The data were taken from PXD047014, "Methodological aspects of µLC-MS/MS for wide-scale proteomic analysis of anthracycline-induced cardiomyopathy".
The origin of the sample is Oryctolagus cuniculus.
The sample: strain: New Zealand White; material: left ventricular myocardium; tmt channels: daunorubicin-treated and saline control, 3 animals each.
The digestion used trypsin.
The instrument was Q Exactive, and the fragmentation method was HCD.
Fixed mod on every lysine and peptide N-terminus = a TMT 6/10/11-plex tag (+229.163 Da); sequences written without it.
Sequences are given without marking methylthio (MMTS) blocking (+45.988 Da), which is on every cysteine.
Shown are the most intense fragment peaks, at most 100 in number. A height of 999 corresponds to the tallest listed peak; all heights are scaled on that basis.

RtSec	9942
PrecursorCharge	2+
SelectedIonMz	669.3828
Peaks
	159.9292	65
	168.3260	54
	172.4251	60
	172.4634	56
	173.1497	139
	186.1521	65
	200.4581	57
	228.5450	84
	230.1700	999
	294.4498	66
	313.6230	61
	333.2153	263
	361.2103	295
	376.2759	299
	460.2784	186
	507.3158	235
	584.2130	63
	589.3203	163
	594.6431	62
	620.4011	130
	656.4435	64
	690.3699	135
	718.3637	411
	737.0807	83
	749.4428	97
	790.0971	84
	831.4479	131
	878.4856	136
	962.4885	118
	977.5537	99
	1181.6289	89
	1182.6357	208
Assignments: 376.2759 y1 | 507.3158 y2 | 620.4011 y3 | 749.4428 y4 | 878.4856 y5 | 977.5537 y6 | 361.2103 b1 | 460.2784 b2 | 589.3203 b3 | 718.3637 b4 | 831.4479 b5 | 962.4885 b6 | 333.2153 a1 | 690.3699 a4 | 230.1700 whole tag
Hits: {"MVEEIMK": "99%"}
Intensity explained: 73% | Bonds covered: 6 of 6 | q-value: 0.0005 | Source protein: Fibrinogen gamma chain (FGG, A0A5F9CEA5) | Protein positions: 115-121 | Taxon: Oryctolagus cuniculus | Measured neutral mass: 1336.751 Da | Residues whose order the peaks leave open: none